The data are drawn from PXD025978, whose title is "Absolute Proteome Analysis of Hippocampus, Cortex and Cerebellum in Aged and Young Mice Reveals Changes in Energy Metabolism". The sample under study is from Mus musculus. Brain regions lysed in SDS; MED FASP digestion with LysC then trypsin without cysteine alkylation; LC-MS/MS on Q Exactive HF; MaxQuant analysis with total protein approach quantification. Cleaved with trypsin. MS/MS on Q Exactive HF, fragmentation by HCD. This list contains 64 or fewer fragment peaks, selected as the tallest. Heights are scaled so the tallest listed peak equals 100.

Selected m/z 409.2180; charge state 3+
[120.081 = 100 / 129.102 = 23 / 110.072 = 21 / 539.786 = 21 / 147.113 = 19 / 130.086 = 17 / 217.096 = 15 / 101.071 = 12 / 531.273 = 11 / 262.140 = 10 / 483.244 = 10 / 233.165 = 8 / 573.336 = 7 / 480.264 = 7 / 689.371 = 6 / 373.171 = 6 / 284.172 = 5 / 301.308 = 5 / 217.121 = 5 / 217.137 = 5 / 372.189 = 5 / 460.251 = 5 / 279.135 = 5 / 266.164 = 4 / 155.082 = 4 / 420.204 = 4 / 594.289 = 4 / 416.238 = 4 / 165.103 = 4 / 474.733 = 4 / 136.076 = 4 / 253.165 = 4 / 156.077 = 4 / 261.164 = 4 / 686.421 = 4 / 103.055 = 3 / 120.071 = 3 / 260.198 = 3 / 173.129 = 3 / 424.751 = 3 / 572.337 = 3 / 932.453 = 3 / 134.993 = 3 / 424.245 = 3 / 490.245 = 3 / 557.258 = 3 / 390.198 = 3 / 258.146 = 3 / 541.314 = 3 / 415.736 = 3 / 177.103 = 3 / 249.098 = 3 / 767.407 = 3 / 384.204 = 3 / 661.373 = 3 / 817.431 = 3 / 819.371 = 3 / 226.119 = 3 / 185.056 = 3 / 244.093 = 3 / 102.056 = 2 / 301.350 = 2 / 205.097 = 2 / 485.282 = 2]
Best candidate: FLRSQGFQDK
Conf.: probable
Mods: none
Monoisotopic mass: 1224.6251 Da
Intensity explained: 59%
Protein: Islet cell autoantigen 1 (Ica1, P97411)
Protein positions: 96-105
Protein's organism: Mus musculus
Order not fixed by the main ion series: R3-Q5
Ion assignments: 120.081 [immonium F] | 129.102 [y1-H2O] | 539.786 [y9++] | 147.113 [y1] | 130.086 [y1-NH3] | 101.071 [immonium Q] | 531.273 [y9-NH3++] | 262.140 [y2] | 483.244 [y8++] | 233.165 [a2] | 689.371 [b6] | 373.171 [y3-NH3] | 372.189 [y3-H2O] | 594.289 [y5] | 474.733 [y8-NH3++] | 390.198 [y3] | 177.103 [internal GF-CO] | 244.093 [internal QD] | 205.097 [internal GF] | 485.282 [internal LRSQ]